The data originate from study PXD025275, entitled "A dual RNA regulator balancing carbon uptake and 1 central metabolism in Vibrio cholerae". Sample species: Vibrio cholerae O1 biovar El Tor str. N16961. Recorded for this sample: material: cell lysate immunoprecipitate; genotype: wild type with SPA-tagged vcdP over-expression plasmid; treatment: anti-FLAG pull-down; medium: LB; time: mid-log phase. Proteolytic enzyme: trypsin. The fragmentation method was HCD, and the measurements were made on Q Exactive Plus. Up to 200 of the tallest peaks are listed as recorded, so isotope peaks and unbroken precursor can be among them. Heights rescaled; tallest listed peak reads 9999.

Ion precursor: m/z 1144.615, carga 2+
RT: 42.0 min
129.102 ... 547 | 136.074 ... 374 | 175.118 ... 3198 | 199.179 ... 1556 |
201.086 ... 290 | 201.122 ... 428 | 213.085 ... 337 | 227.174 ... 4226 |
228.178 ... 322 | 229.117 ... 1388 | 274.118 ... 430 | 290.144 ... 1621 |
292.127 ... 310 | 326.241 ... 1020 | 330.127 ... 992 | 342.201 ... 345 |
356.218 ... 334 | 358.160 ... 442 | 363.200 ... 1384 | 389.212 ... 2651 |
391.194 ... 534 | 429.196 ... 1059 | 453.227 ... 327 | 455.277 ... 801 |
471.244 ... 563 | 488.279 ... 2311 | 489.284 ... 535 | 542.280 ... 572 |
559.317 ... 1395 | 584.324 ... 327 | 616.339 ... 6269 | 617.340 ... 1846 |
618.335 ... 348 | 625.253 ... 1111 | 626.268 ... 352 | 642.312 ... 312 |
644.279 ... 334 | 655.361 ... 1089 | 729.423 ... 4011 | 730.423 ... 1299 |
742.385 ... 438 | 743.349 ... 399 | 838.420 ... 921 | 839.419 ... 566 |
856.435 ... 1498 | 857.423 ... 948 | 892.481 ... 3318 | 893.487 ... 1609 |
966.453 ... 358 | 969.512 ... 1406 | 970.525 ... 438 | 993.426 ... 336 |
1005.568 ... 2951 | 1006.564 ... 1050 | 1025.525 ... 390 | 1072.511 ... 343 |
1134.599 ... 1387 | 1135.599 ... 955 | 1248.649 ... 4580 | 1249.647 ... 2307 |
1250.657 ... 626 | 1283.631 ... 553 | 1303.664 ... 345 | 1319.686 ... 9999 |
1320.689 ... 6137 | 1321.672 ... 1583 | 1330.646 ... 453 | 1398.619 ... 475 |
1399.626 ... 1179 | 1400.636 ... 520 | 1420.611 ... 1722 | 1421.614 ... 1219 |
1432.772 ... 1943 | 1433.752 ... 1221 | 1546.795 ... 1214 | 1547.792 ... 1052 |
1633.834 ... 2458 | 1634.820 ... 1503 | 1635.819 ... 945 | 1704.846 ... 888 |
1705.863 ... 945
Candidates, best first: {"ILVEEASNIANELYLGAVVDR": "99%"}
Mods: none
Share of listed intensity explained: 79%
Cleavages seen: 19 of 20
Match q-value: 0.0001
Protein match: Succinate--CoA ligase [ADP-forming] subunit beta (sucC, Q9KQB5)
Protein positions: 96-116
Species: Vibrio cholerae
Neutral mass: 2287.215 Da
Peak identities: 136.074: Y immonium; 175.118: y1; 199.179: a2; 201.086: int EA; 201.122: int VE-CO; 227.174: b2; 228.178: b2 M+1; 229.117: int VE; 290.144: y2; 326.241: b3; 330.127: int EEA; 342.201: int LVE; 358.160: int VEE; 389.212: y3; 429.196: int VEEA; 455.277: b4; 471.244: int LVEE; 488.279: y4; 489.284: y4 M+1; 559.317: y5; 584.324: b5; 616.339: y6; 617.340: y6 M+1; 655.361: b6; 729.423: y7; 730.423: y7 M+1; 742.385: b7; 838.420: b8-H2O; 839.419: b8-H2O M+1; 856.435: b8; 892.481: y8; 893.487: y8 M+1; 969.512: b9; 1005.568: y9; 1006.564: y9 M+1; 1134.599: y10; 1135.599: y10 M+1; 1248.649: y11; 1249.647: y11 M+1; 1250.657: y11 M+2; 1283.631: b12; 1319.686: y12; 1320.689: y12 M+1; 1432.772: y13; 1546.795: y14; 1547.792: y14 M+1; 1633.834: y15